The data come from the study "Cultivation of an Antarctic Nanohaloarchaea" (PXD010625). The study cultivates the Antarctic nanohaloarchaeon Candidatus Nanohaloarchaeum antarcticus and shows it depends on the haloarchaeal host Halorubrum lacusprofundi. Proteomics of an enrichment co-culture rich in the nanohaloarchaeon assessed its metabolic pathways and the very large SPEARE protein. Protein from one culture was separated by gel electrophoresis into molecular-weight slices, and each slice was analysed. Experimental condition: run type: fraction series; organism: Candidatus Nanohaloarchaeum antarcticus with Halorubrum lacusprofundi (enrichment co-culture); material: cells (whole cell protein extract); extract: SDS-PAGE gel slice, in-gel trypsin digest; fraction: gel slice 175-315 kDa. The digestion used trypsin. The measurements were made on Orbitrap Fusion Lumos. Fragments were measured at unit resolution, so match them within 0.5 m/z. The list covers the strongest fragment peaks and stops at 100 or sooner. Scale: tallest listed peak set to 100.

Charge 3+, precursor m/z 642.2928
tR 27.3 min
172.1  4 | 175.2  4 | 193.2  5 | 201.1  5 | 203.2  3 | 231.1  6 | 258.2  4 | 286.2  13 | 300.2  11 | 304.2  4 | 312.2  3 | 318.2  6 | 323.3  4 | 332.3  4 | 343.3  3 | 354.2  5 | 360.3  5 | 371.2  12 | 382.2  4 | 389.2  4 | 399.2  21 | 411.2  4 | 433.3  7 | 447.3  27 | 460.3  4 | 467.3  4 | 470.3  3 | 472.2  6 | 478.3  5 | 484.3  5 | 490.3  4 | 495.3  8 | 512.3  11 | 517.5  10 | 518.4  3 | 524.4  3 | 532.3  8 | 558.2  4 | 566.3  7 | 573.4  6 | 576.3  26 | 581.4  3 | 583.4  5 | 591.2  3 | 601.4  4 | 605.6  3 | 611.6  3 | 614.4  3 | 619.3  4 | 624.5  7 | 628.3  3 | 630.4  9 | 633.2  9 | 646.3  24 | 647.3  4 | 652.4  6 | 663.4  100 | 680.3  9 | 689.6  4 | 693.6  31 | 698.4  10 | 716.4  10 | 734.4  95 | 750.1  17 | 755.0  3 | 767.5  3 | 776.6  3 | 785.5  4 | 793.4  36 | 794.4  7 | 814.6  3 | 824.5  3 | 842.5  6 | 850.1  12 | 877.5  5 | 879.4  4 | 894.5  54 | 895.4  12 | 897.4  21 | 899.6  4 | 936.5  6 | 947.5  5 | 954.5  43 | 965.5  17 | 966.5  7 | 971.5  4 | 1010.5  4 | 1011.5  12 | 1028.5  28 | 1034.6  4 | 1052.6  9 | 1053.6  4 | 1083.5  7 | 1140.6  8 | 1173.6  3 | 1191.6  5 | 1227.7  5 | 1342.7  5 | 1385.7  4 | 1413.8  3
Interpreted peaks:
| m/z | ion |
|---|---|
| 172.1 | b2 |
| 175.2 | y1 |
| 258.2 | a3 |
| 286.2 | b3 |
| 360.3 | y3 |
| 371.2 | a4 |
| 382.2 | b4-NH3 |
| 399.2 | b4 |
| 447.3 | y4 |
| 495.3 | b5-NH3 |
| 512.3 | b5 |
| 566.3 | b6-NH3 |
| 576.3 | y5 |
| 583.4 | b6 |
| 614.4 | y12^2 |
| 646.3 | y6-NH3 |
| 647.3 | y6-NH3 M+1 |
| 663.4 | y6 |
| 680.3 | b7-H2O |
| 698.4 | b7 |
| 716.4 | y7-H2O |
| 734.4 | y7 |
| 785.5 | b8 |
| 842.5 | b9 |
| 877.5 | y17^2 |
| 879.4 | y8-H2O |
| 897.4 | y8 |
| 936.5 | y9-H2O |
| 954.5 | y9 |
| 971.5 | b10 |
| 1010.5 | b11-H2O |
| 1028.5 | b11 |
| 1083.5 | y10 |
| 1140.6 | y11 |
| 1191.6 | b12 |
| 1227.7 | y12 |
| 1342.7 | y13 |
| 1413.8 | y14 |
Putative IDs:
* NGNIIADSGEGYASESNAR [confident, 99%]
Modifications: none | Bonds covered: 16 of 18 | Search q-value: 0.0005 | Precursor neutral mass: 1923.857 Da